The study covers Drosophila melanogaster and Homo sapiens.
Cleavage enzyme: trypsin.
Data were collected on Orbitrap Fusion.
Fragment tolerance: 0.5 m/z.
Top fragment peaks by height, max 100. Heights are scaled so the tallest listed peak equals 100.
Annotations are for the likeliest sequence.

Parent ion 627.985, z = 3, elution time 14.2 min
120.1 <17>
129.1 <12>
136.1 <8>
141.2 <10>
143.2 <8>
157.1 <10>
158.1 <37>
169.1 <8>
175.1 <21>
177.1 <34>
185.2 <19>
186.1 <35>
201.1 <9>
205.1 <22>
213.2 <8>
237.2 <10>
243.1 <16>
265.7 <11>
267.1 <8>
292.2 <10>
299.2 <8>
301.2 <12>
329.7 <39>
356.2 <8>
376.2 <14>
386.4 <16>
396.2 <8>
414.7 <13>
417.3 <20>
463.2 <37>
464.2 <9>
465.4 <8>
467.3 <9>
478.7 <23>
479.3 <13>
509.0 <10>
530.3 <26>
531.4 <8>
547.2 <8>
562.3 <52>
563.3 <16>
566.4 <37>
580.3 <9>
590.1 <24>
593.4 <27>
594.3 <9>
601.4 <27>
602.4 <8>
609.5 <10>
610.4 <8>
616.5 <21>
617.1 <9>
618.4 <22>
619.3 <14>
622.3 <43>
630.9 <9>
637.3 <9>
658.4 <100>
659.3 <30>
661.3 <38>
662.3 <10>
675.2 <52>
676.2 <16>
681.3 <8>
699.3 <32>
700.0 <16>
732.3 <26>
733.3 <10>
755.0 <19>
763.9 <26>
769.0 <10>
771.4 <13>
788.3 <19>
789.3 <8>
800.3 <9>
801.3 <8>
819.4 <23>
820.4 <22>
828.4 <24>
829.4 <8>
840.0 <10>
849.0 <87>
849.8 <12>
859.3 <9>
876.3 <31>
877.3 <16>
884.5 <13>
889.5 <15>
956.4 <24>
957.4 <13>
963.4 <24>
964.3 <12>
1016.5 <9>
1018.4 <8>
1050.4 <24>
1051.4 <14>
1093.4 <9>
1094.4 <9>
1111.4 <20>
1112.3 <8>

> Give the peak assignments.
[(175.1, "y1 +R"), (417.3, "y3 +NK"), (530.3, "y4 +L"), (601.4, "y5 +A"), (658.4, "y6 +G"), (329.7, "y6++"), (771.4, "y7 +L"), (386.4, "y7++"), (828.4, "y8 +G"), (509.0, "y10++ +ST"), (566.4, "y11++ +D"), (630.9, "y12++ +E"), (699.3, "y13++ +H"), (763.9, "y14++ +E"), (849.0, "y16++ +GL"), (884.5, "y17++ +A"), (186.1, "b2 +NA"), (243.1, "b3 +G"), (356.2, "b4 +L"), (376.2, "b7++ +EHE"), (1111.4, "b11"), (157.1, "y1-H2O"), (467.3, "b5-H2O"), (158.1, "a2"), (531.4, "y4 isotope"), (602.4, "y5 isotope"), (659.3, "y6 isotope"), (829.4, "y8 isotope"), (1112.3, "b11 isotope")]

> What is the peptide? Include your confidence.
1. NAGLEHEDSTGLGALNKR | 0.99

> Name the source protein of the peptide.
Hat-trick, isoform D (htk, Q9VWP5, Drosophila melanogaster), residues 2287 to 2304.

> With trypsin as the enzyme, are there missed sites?
Cleavage was missed after K17, for a total of 1.